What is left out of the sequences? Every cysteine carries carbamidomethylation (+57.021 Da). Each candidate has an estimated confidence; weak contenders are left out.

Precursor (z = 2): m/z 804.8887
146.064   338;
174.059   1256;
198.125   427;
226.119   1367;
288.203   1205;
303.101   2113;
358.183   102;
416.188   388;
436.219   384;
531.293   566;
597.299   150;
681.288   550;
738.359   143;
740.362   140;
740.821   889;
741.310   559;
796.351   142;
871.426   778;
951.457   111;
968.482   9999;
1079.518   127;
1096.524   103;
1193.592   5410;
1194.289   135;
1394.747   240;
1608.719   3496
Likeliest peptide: [Acetyl]-MELPQPPQDQDLR [99%]
PTMs: acetylation on the N-terminus; Molecular formula: C68H109N19O24S; Calculated mass: 1607.7614 Da; Precursor mass error: +0.9 ppm; Intensity explained: 81%; Bond coverage: 7 of 12; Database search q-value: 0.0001; Precursor neutral mass: 1607.763 Da; Residues the ladder does not order: P4-Q5, P7-D9, Q10-D11, L12-R13
Ions assigned:
146.064   338 "a1";
174.059   1256 "b1";
198.125   427 "PQ-CO internal";
226.119   1367 "PQ internal";
288.203   1205 "y2";
303.101   2113 "b2";
358.183   102 "?";
416.188   388 "b3";
436.219   384 "y7++";
531.293   566 "y4";
597.299   150 "y10++";
681.288   550 "PPQDQD internal";
738.359   143 "b6";
740.362   140 "?";
740.821   889 "?";
741.310   559 "?";
796.351   142 "?";
871.426   778 "y7";
951.457   111 "y8-NH3";
968.482   9999 "y8";
1079.518   127 "y9-NH3";
1096.524   103 "?";
1193.592   5410 "y10";
1194.289   135 "?";
1394.747   240 "?";
1608.719   3496 "?"

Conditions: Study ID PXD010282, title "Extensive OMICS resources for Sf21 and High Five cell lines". The study covers Spodoptera frugiperda and Trichoplusia ni. Sample conditions: strain: High Five; material: cells; extract: tryptic peptides, high pH reversed-phase prefractionated; method: MaxQuant Andromeda peak list, HCD FTMS. Digestion: trypsin. Fragment m/z values are singly charged equivalents where a charge could be assigned, and as recorded otherwise.